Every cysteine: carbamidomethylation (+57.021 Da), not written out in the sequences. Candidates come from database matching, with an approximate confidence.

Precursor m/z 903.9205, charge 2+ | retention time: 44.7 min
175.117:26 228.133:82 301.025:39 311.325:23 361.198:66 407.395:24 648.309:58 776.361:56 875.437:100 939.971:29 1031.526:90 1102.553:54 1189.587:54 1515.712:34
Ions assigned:
| m/z | ion |
|---|---|
| 175.117 | y1 |
| 228.133 | b2 |
| 361.198 | y2 |
| 648.309 | y5 |
| 776.361 | y6 |
| 875.437 | y7 |
| 1031.526 | y9 |
| 1102.553 | y10 |
| 1189.587 | y11 |
| 1515.712 | y14-CH4SO |
Call: VQENM[Oxidation]SAGVVQGTEWR
How sure: very strong, 99%
Modified residues: oxidation on M5
Elemental formula: C75H119N23O27S
Calculated monoisotopic mass: 1805.8366 Da
Precursor mass error: -5.6 ppm
Intensity explained: 84%
Cleavages seen: 9 of 15
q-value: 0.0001
Protein's organism: Nitrospira moscoviensis
Neutral mass: 1805.826 Da

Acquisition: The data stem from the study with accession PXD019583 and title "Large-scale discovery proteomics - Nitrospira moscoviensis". The specimen is from Nitrospira moscoviensis. Recorded for this sample: run type: fraction series; strain: M-1; genome: NZ_CP011801.1; material: cells; medium: NOB mineral salts medium with nitrite; setting: membrane bioreactor, steady state; extract: soluble protein fraction, high pH reversed-phase fractionated; fraction: high pH fraction 4. Digestion of the proteins employed trypsin. Acquisition was done on Q Exactive.